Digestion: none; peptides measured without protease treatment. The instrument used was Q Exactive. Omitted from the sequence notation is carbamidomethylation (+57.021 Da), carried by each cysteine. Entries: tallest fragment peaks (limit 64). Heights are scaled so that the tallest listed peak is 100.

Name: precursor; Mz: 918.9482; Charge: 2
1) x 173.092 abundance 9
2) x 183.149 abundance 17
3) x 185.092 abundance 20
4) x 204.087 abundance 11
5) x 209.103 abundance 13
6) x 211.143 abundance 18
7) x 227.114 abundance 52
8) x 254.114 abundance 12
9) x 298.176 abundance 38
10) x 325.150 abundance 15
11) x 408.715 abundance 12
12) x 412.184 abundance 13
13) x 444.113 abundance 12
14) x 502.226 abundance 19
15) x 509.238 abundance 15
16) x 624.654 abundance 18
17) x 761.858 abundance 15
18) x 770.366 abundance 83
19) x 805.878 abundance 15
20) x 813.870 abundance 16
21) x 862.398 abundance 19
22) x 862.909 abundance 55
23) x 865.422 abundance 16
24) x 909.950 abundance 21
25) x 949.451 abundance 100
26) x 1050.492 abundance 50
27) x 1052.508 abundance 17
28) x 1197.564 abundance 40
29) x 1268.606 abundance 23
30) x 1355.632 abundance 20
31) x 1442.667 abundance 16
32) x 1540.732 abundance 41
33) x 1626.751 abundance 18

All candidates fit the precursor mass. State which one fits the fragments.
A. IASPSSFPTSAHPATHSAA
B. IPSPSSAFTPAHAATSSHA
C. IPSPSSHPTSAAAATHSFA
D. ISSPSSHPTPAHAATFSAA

Candidate B: IPSPSSAFTPAHAATSSHA. In terms of matched b and y ions, the counts are 3 for A, 14 for B, 9 for C and 1 for D.

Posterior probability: 99%
Ions assigned:
173.09 → int. AT
183.15 → a2
185.09 → int. PS
209.10 → y2-H2O
211.14 → b2
227.11 → y2
298.18 → b3
502.23 → y5
770.37 → y16(2+)
813.87 → y17(2+)
862.40 → y18(2+)
865.42 → b18-H2O(2+)
909.95 → prec-H2O(2+)
949.45 → y10
1050.49 → y11
1197.56 → y12
1268.61 → y13
1355.63 → y14
1442.67 → y15
1626.75 → y17